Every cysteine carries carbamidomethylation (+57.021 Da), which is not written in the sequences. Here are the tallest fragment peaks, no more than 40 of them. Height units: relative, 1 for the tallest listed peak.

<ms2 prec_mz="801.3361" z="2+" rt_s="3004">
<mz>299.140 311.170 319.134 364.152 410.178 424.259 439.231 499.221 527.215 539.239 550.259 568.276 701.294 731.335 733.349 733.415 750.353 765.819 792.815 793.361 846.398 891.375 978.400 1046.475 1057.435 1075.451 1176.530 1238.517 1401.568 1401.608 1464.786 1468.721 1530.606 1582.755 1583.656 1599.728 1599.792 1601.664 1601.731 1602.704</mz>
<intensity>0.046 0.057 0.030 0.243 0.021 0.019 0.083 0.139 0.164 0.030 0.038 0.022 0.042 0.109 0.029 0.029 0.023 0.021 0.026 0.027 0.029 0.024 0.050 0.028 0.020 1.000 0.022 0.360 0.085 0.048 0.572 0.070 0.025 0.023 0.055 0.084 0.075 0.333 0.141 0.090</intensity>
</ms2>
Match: AEYYPSCYEPVSH
Assignment confidence: 99%
Error: +4.5 ppm; Matched intensity: 64%; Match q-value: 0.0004; Precursor neutral mass: 1600.658 Da
Peak labels: 1075.45 (y9); 1238.52 (y10); 1601.66 (precursor); 364.15 (b3); 527.22 (b4); 499.22 (a4); 731.34 (y6); 1401.57 (y11); 439.23 (y4); 978.40 (y8); 701.29 (y11(2+)); 550.26 (y5-18); 792.82 (precursor-17(2+)); 1530.61 (y12); 891.38 (y7); 568.28 (y5); 765.82 (y12(2+)); 1057.44 (y9-18)

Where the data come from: Proteins were proteolysed with trypsin. For these measurements the instrument was timsTOF HT.